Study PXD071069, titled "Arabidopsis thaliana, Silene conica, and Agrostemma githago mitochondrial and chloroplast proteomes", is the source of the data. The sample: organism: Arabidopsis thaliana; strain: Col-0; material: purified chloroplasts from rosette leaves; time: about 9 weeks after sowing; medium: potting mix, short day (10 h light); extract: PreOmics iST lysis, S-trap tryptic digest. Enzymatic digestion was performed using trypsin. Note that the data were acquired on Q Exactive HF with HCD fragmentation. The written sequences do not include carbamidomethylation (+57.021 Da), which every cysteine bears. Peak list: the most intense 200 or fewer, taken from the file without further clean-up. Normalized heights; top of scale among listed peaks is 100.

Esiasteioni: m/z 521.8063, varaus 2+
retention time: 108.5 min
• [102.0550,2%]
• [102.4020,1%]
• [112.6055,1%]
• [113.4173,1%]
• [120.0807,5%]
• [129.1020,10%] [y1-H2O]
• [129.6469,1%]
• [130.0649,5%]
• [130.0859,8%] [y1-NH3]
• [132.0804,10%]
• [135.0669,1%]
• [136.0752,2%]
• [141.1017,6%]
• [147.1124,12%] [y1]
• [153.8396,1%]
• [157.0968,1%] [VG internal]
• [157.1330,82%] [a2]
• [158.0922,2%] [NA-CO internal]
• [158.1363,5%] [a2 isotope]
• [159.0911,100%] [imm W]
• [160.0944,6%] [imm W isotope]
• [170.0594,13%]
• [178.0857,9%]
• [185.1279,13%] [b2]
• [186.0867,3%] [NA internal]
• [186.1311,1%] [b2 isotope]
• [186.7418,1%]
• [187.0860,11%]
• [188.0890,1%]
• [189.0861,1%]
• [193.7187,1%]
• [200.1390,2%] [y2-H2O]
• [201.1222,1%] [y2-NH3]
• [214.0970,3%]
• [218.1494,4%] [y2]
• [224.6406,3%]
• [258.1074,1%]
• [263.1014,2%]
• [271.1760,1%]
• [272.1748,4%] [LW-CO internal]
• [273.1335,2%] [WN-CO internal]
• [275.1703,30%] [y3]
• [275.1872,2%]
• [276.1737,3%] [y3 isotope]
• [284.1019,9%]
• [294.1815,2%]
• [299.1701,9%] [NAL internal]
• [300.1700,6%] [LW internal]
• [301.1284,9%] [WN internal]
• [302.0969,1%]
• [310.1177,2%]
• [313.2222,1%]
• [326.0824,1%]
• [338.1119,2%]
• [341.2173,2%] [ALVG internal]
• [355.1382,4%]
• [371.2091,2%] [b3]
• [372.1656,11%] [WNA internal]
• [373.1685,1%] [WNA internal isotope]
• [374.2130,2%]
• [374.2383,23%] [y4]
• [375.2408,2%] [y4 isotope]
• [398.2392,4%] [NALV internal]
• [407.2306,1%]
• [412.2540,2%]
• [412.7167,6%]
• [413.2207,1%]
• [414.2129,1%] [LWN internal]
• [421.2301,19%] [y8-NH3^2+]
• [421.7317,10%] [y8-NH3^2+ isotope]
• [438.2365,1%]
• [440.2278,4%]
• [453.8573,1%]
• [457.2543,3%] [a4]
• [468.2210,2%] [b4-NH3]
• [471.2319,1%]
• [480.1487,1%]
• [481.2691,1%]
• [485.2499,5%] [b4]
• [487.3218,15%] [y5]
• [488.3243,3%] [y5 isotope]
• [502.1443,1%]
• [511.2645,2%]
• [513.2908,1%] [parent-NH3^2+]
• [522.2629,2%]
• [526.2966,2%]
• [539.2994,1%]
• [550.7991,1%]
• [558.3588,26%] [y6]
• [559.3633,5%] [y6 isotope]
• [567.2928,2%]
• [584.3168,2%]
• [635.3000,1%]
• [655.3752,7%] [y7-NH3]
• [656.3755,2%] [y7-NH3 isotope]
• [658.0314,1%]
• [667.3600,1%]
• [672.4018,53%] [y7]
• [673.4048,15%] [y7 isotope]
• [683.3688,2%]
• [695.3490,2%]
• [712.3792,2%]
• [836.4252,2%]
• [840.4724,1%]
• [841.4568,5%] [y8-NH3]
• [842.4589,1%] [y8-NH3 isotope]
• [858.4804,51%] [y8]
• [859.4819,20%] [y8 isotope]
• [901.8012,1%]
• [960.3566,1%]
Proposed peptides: {"ALWNALVGAK": "99%"}
Precursor error: +0.9 ppm; Matched intensity: 79%; Bond coverage: 8 of 9; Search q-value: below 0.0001; Residues whose order the peaks leave open: A1-L2